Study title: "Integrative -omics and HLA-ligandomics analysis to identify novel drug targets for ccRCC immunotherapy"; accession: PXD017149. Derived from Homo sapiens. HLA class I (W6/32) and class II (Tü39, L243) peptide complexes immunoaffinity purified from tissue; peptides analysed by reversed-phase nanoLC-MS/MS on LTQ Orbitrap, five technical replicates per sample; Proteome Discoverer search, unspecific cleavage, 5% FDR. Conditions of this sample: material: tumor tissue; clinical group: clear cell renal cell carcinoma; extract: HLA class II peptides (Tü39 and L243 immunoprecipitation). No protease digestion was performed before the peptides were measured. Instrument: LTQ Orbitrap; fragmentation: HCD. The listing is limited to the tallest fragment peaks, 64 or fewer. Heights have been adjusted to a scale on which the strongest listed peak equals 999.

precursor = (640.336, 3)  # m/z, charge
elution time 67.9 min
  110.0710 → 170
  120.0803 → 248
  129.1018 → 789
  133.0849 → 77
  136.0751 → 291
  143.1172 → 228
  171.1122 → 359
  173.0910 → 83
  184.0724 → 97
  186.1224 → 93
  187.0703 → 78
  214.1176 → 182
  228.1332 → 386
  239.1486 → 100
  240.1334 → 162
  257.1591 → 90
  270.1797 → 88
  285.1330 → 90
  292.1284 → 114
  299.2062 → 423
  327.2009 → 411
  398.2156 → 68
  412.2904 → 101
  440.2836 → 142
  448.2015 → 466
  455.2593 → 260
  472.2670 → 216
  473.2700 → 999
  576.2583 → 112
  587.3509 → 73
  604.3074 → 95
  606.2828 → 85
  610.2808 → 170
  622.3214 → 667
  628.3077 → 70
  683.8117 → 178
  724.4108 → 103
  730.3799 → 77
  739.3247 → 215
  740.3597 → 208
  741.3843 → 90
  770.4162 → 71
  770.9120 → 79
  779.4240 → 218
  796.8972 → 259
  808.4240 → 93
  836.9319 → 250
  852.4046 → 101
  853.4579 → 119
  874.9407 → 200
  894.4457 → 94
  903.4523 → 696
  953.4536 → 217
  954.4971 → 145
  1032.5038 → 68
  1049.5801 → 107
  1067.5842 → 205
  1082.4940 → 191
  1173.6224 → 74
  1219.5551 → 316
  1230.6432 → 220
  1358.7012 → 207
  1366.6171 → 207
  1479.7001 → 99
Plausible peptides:
1. IGGVILFHETLYQKADD, probability 99%
Molecular formula: C88H135N21O27; Calculated mass: 1917.9836 Da; Matched intensity: 57%; Bond coverage: 13 of 16; Taxon: Homo sapiens; Measured neutral mass: 1917.986 Da; Order not fixed by the main ion series: K14-D17
Annotated peaks:
  448.2015 y4
  576.2583 y5
  739.3247 y6
  852.4046 y7
  953.4536 y8
  1082.4940 y9
  1219.5551 y10
  610.2808 y10(2+)
  1366.6171 y11
  683.8117 y11(2+)
  1479.7001 y12
  740.3597 y12(2+)
  796.8972 y13(2+)
  874.9407 y15(2+)
  903.4523 y16(2+)
  171.1122 b2
  228.1332 b3
  327.2009 b4
  440.2836 b5
  1067.5842 b10
  894.4457 y16-H2O(2+)
  1049.5801 b10-H2O
  143.1172 a2
  299.2062 a4
  412.2904 a5
  187.0703 AD internal
  214.1176 GGV internal
  257.1591 QK internal
  270.1797 GVI internal
  285.1330 FH internal
  292.1284 YQ internal
  398.2156 LFH internal
  110.0710 H immonium
  120.0803 F immonium
  136.0751 Y immonium